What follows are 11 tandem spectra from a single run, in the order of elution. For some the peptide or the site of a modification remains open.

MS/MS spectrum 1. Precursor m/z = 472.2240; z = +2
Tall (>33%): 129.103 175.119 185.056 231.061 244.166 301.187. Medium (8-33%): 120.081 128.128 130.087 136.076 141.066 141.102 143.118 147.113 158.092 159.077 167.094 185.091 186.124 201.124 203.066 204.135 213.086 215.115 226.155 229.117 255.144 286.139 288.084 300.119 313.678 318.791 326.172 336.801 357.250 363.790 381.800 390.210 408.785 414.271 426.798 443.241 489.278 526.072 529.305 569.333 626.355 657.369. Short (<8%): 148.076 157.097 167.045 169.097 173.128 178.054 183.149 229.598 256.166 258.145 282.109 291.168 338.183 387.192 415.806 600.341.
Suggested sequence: DDSPD(+57.02)LPK (65%); something unlisted (35%)
Peaks accounted for: 147.113 y1, 244.166 y2, 357.250 y3, 626.355 y5, 313.678 y5^2+, 231.061 b2, 129.103 y1-H2O, 130.087 y1-NH3, 226.155 y2-H2O, 203.066 a2, 282.109 internal DSP-H2O, 300.119 internal DSP

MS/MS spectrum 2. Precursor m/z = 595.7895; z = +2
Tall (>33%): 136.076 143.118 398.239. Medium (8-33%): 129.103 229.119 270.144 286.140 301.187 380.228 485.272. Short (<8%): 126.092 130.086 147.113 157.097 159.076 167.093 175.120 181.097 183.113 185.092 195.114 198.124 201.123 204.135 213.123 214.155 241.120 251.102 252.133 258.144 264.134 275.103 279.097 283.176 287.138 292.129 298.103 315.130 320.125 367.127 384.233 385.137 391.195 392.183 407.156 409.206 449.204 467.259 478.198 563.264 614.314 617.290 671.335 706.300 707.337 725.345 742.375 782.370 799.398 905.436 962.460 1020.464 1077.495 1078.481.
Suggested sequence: (+57.02)-LDYQESPPGK (65%); LD(+57.02)YQESPPGK (5%); something unlisted (30%)
The site of the modification is ambiguous.
Peaks accounted for under the best match: 147.113 y1, 204.135 y2, 301.187 y3, 398.239 y4, 485.272 y5, 614.314 y6, 742.375 y7, 905.436 y8, 1020.464 y9, 286.140 b2, 449.204 b3, 706.300 b5, 129.103 y1-H2O, 130.086 y1-NH3, 283.176 y3-H2O, 380.228 y4-H2O, 467.259 y5-H2O, 725.345 y7-NH3, 143.118 a1, 258.144 a2, 157.097 internal SP-CO, 185.092 internal SP, 195.114 internal PP, 251.102 internal DY-CO, 252.133 internal PPG, 264.134 internal YQ-CO, 279.097 internal DY, 292.129 internal YQ, 407.156 internal DYQ, 136.076 Imm-Y

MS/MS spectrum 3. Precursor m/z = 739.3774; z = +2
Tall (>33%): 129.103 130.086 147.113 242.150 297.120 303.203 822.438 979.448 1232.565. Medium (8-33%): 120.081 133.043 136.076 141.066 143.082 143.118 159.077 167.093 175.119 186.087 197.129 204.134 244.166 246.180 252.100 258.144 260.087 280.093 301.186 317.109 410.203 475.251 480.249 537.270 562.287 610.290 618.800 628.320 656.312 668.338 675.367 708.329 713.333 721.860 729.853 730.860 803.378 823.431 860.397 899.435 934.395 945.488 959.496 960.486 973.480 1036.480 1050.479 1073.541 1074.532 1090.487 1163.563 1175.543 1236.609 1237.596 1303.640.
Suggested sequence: AAVYNHFISD(+57.02)GVK (90%)
Mods: carbamidomethylation on D10 | Calculated mass: 1476.7361 Da | Source protein: Complement C3 (C3, Q2UVX4)
Peaks accounted for: 147.113 y1, 246.180 y2, 303.203 y3, 475.251 y4, 562.287 y5, 675.367 y6, 822.438 y7, 959.496 y8, 480.249 y8^2+, 1073.541 y9, 537.270 y9^2+, 1236.609 y10, 618.800 y10^2+, 668.338 y11^2+, 143.082 b2, 242.150 b3, 656.312 b6, 803.378 b7, 1175.543 b10, 1232.565 b11, 129.103 y1-H2O, 130.086 y1-NH3, 610.290 y10-NH3^2+, 899.435 b8-NH3, 628.320 a6, 730.860 prec-NH3^2+, 260.087 internal SD(+57.02), 317.109 internal SD(+57.02)G, 120.081 Imm-F, 136.076 Imm-Y

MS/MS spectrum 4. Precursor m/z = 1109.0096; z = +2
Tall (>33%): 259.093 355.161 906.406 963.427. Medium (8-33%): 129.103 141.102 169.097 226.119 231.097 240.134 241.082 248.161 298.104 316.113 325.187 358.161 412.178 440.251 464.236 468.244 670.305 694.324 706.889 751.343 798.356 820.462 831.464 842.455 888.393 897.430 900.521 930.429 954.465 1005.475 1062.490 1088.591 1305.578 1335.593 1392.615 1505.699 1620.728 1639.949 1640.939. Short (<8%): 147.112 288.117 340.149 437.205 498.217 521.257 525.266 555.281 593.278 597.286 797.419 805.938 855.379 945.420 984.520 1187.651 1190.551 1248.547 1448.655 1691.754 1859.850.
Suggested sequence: EEVPAADLSDQVPD(+57.02)TESETK (55%); EEVPAADLSD(+57.02)QVPDTESETK (10%); something unlisted (35%)
The site of the modification is ambiguous.
Peaks accounted for under the best match: 147.112 y1, 248.161 y2, 464.236 y4, 593.278 y5, 694.324 y6, 963.427 y8, 1062.490 y9, 1190.551 y10, 1305.578 y11, 1392.615 y12, 1505.699 y13, 1620.728 y14, 1691.754 y15, 1859.850 y17, 930.429 y17^2+, 259.093 b2, 358.161 b3, 597.286 b6, 129.103 y1-H2O, 945.420 y8-H2O, 241.082 b2-H2O, 340.149 b3-H2O, 437.205 b4-H2O, 231.097 a2, 240.134 internal PAA, 325.187 internal QVP, 355.161 internal PAAD, 468.244 internal PAADL, 555.281 internal PAADLS

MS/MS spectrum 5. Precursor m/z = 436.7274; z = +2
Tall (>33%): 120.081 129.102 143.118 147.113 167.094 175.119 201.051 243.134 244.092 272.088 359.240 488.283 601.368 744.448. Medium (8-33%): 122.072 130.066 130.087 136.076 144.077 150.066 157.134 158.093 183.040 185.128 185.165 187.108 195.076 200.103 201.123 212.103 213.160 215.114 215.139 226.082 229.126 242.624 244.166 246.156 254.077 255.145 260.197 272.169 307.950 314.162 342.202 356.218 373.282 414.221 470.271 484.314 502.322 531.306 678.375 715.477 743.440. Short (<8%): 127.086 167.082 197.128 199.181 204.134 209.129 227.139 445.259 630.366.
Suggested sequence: (+27.99)-DGALELAR (80%); something unlisted (20%)
Peaks accounted for: 175.119 y1, 246.156 y2, 359.240 y3, 488.283 y4, 601.368 y5, 201.051 b2, 272.088 b3, 158.093 y1-NH3, 470.271 y4-H2O, 183.040 b2-H2O, 254.077 b3-H2O, 244.092 a3, 157.134 internal AL-CO, 185.128 internal AL, 215.139 internal LE-CO, 243.134 internal LE, 356.218 internal LEL

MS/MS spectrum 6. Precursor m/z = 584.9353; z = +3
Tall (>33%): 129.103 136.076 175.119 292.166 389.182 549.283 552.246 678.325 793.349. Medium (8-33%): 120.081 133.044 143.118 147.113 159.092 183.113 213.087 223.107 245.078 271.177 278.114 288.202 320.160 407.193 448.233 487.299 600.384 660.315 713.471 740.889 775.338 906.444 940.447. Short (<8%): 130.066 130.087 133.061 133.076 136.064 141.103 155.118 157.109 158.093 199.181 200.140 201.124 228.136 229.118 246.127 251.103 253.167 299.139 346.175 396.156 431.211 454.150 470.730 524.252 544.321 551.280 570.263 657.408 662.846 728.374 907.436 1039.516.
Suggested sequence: (+57.02)-VYSYYNLDETC(+57.02)IR (75%); something unlisted (25%)
Peaks accounted for: 175.119 y1, 288.202 y2, 448.233 y3, 549.283 y4, 678.325 y5, 793.349 y6, 906.444 y7, 320.160 b2, 407.193 b3, 570.263 b4, 157.109 y1-H2O, 158.093 y1-NH3, 271.177 y2-NH3, 431.211 y3-NH3, 660.315 y5-H2O, 775.338 y6-H2O, 389.182 b3-H2O, 552.246 b4-H2O, 129.103 a1, 292.166 a2, 200.140 internal NL-CO, 201.124 internal LD-CO, 223.107 internal YS-CO, 228.136 internal NL, 229.118 internal LD, 245.078 internal DE, 251.103 internal YS, 278.114 internal YN, 133.044 Imm-C(cam), 136.076 Imm-Y

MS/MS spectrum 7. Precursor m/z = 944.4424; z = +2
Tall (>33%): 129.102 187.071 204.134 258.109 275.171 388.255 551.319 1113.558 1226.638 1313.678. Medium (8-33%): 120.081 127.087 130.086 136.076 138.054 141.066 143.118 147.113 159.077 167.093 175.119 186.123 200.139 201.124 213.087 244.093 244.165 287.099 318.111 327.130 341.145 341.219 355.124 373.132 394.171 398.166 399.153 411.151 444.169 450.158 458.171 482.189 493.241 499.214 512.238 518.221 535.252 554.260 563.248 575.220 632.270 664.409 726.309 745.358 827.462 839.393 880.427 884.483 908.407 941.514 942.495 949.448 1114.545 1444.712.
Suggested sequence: GEADAMSLD(+57.02)GGYLYIAGK (90%)
Mods: carbamidomethylation on D9 | Calculated mass: 1886.8720 Da | Source protein: Serotransferrin (TF, Q29443)
Peaks accounted for: 147.113 y1, 204.134 y2, 275.171 y3, 388.255 y4, 551.319 y5, 664.409 y6, 827.462 y7, 884.483 y8, 941.514 y9, 1113.558 y10, 1226.638 y11, 1313.678 y12, 1444.712 y13, 187.071 b2, 258.109 b3, 373.132 b4, 444.169 b5, 575.220 b6, 129.102 y1-H2O, 130.086 y1-NH3, 186.123 y2-H2O, 355.124 b4-H2O, 159.077 a2, 201.124 internal SL, 287.099 internal D(+57.02)GG, 318.111 internal DAM, 450.158 internal D(+57.02)GGY, 136.076 Imm-Y

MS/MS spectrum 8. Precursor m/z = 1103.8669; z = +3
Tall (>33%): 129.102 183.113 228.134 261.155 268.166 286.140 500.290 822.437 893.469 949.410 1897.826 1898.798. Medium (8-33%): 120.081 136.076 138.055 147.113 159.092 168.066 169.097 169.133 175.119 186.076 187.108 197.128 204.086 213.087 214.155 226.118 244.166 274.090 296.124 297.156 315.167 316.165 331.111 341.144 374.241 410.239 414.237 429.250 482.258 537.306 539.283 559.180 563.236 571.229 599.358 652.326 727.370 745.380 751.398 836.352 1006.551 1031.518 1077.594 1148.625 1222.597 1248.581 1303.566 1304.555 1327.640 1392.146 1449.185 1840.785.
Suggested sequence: VSVQLEASPAFLAVPEKEQE(+57.02)TYC(+57.02)IC(+57.02)GNGR (15%); VSVQLEASPAFLAVPEKE(+57.02)QETYC(+57.02)IC(+57.02)GNGR (10%); VSVQLEASPAFLAVPE(+57.02)KEQETYC(+57.02)IC(+57.02)GNGR (10%); something unlisted (65%)
The site of the modification is ambiguous.
Peaks accounted for under the best match: 175.119 y1, 563.236 y5, 836.352 y7, 1897.826 y15, 949.410 y15^2+, 1248.581 y21^2+, 1327.640 y23^2+, 1392.146 y24^2+, 187.108 b2, 414.237 b4, 169.097 b2-H2O, 268.166 b3-H2O, 893.469 b9-H2O, 297.156 internal SVQ-H2O, 315.167 internal SVQ, 316.165 internal PAF, 429.250 internal PAFL, 500.290 internal PAFLA, 599.358 internal PAFLAV, 120.081 Imm-F, 136.076 Imm-Y

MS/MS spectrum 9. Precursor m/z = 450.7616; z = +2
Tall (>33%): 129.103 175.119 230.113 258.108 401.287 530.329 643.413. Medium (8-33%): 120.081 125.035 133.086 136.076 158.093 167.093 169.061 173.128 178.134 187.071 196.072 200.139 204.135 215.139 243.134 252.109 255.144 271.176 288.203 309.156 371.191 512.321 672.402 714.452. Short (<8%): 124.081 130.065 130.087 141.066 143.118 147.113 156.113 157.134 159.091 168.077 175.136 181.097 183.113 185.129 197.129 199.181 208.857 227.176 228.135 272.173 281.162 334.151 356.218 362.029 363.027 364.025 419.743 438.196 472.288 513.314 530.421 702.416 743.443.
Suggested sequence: (+27.99)-TGALELLR (90%)
Mods: formylation on the N-terminus | Calculated mass: 899.5076 Da | Source protein: Gelsolin (GSN, Q3SX14)
Peaks accounted for: 175.119 y1, 288.203 y2, 401.287 y3, 530.329 y4, 643.413 y5, 714.452 y6, 187.071 b2, 258.108 b3, 371.191 b4, 158.093 y1-NH3, 271.176 y2-NH3, 512.321 y4-H2O, 169.061 b2-H2O, 230.113 a3, 157.134 internal AL-CO, 185.129 internal AL, 199.181 internal LL-CO, 215.139 internal LE-CO, 227.176 internal LL, 243.134 internal LE, 356.218 internal LEL

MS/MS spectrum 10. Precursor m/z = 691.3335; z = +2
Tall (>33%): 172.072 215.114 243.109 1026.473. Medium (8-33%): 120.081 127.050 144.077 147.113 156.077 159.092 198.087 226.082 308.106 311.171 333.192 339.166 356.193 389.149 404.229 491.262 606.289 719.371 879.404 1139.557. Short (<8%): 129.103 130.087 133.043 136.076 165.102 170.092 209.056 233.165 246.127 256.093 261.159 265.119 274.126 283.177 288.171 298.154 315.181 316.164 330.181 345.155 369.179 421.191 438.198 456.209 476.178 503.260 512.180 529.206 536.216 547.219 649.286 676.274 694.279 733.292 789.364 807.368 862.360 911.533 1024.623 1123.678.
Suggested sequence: (+57.02)-NALFC(+57.02)LDSAWK (85%); something unlisted (15%)
Mods: carbamidomethylation on the N-terminus and carbamidomethylation on C5 | Calculated mass: 1380.6496 Da | Source protein: Alpha-2-macroglobulin (A2M, Q7SIH1)
Peaks accounted for: 147.113 y1, 333.192 y2, 404.229 y3, 491.262 y4, 606.289 y5, 719.371 y6, 879.404 y7, 1026.473 y8, 1139.557 y9, 172.072 b1, 243.109 b2, 356.193 b3, 503.260 b4, 129.103 y1-H2O, 130.087 y1-NH3, 315.181 y2-H2O, 316.164 y2-NH3, 226.082 b2-NH3, 339.166 b3-NH3, 144.077 a1, 215.114 a2, 233.165 internal LF-CO, 261.159 internal LF, 308.106 internal FC(+57.02), 345.155 internal SAW, 389.149 internal C(+57.02)LD, 421.191 internal LFC(+57.02), 476.178 internal C(+57.02)LDS, 536.216 internal FC(+57.02)LD, 120.081 Imm-F, 133.043 Imm-C(cam), 159.092 Imm-W

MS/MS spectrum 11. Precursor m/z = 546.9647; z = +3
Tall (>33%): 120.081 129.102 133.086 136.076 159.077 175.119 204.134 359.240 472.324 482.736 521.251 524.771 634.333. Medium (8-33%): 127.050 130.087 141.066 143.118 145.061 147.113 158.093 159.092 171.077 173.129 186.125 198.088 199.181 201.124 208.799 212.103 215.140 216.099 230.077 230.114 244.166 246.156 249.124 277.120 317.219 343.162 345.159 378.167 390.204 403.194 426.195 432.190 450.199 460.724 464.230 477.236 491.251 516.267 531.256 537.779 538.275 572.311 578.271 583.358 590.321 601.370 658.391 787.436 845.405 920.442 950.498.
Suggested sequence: VTFELVYE(+57.02)ELLAR (65%); VTFELVYEE(+57.02)LLAR (10%); something unlisted (25%)
The site of the modification is ambiguous.
Peaks accounted for under the best match: 175.119 y1, 246.156 y2, 359.240 y3, 472.324 y4, 601.370 y5, 787.436 y6, 950.498 y7, 201.124 b2, 477.236 b4, 590.321 b5, 158.093 y1-NH3, 583.358 y5-H2O, 572.311 b5-H2O, 173.129 a2, 378.167 internal TFE, 390.204 internal FEL, 491.251 internal TFEL, 120.081 Imm-F, 136.076 Imm-Y

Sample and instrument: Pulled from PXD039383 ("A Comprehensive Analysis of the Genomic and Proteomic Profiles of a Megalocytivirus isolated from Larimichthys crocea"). Source organism: Megalocytivirus sp. Genome sequencing and label-free proteomics of a megalocytivirus strain isolated from large yellow croaker, aimed at cataloguing the viral proteins. One run analyses the supernatant of virus-infected MFF-1 cells and one analyses sucrose-gradient purified virions. Sample details: strain: FD201807; material: supernatant of virus-infected cells; genome: OQ475017. Digestion protease: trypsin. Recorded with HCD fragmentation (instrument: Q Exactive HF).